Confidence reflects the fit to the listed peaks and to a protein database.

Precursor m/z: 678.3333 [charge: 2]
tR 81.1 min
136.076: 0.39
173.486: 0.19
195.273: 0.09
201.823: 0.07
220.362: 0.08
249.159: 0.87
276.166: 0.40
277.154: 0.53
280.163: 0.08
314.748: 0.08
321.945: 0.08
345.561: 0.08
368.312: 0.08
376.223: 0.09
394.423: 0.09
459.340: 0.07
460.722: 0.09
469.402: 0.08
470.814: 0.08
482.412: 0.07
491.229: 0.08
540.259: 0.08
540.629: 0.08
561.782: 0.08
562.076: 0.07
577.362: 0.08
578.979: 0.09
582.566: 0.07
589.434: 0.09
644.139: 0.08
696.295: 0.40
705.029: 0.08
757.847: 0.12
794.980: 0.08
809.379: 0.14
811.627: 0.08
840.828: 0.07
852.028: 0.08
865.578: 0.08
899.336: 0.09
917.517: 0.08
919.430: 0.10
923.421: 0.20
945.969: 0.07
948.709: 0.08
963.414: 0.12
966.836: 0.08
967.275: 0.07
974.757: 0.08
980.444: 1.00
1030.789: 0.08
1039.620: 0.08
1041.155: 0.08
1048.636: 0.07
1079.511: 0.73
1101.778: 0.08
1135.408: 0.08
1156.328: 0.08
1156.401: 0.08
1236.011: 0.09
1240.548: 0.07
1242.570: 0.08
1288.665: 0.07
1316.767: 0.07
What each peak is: 980.444 y8, 1079.511 y9, 1242.570 y10, 277.154 b2, 376.223 b3, 963.414 y8-NH3, 249.159 a2, 136.076 Imm-Y
Peptide call: IYVYENLPPTM[Oxidation], 0.75
Measured neutral mass: 1354.652 Da

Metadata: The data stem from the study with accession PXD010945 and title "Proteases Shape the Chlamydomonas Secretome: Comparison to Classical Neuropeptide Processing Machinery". Sample origin: Chlamydomonas reinhardtii. Experimental condition: material: soluble secretome of mating gametes; extract: SDS-PAGE gel slice, tryptic digest. Peptides were generated by digestion with trypsin. Instrument = Orbitrap Fusion.